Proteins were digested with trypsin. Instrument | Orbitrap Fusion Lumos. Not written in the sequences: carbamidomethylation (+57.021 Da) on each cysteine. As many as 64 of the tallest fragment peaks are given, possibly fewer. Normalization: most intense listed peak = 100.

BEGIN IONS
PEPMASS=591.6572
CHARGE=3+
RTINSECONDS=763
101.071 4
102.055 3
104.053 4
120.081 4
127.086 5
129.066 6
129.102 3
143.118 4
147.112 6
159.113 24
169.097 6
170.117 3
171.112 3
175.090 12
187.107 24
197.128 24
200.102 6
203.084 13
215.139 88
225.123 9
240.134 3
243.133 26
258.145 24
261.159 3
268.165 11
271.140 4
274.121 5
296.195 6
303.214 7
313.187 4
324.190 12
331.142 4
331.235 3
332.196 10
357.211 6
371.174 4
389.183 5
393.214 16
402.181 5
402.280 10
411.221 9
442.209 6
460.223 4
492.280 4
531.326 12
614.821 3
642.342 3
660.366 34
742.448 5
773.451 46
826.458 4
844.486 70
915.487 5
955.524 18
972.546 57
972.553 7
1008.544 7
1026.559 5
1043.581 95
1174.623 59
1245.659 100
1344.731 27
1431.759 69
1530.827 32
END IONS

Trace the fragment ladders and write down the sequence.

The uncharged mass of the precursor at m/z 591.6572 (3+) is 1771.950 Da.

Take water plus a proton (19.018) as the start and read the y series from the C-terminus:
y1 147.112: +128.094 = K
y2 303.214: +156.102 = R
y3 402.280: +99.066 = V
y4 531.326: +129.046 = E
y5 660.366: +129.040 = E
y6 773.451: +113.085 = L/I
y7 844.486: +71.035 = A
y8 972.546: +128.060 = Q
y9 1043.581: +71.035 = A
y10 1174.623: +131.042 = M
y11 1245.659: +71.036 = A
y12 1344.731: +99.072 = V
y13 1431.759: +87.028 = S
y14 1530.827: +99.068 = V
The last y ion falls 242.13 short of MH+, which corresponds to tentatively E + L/I, or K + N, order unknown

Sequence with mass gaps: {242.13}VSVAMAQALEEVRK. L = Leu or Ile.

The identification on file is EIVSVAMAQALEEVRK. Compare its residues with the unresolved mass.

EI accounts for the 242.13 gap (calc. 242.127).
Total: 1771.950 Da calculated, 1771.950 Da from the precursor.

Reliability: confident
What each peak is: 101.071 -> immonium Q; 102.055 -> a1; 104.053 -> immonium M; 129.102 -> y1-H2O; 143.118 -> internal-VA-CO; 147.112 -> y1; 159.113 -> internal-VS-CO; 169.097 -> internal-VS-H2O; 171.112 -> internal-VA; 175.090 -> internal-AM-CO; 187.107 -> internal-VS; 200.102 -> internal-AQ; 203.084 -> internal-AM; 215.139 -> a2; 225.123 -> b2-H2O; 240.134 -> internal-SVA-H2O; 243.133 -> b2; 258.145 -> internal-SVA; 271.140 -> internal-AQA; 274.121 -> internal-AMA; 303.214 -> y2; 313.187 -> internal-QAL; 324.190 -> b3-H2O; 331.142 -> internal-MAQ; 357.211 -> internal-VSVA; 389.183 -> internal-SVAM; 402.181 -> internal-AMAQ; 402.280 -> y3; 411.221 -> b4-H2O; 531.326 -> y4; 614.821 -> y11-NH3++; 660.366 -> y5; 773.451 -> y6; 844.486 -> y7; 955.524 -> y8-NH3; 972.546 -> y8; 1026.559 -> y9-NH3; 1043.581 -> y9; 1174.623 -> y10; 1245.659 -> y11; 1344.731 -> y12; 1431.759 -> y13; 1530.827 -> y14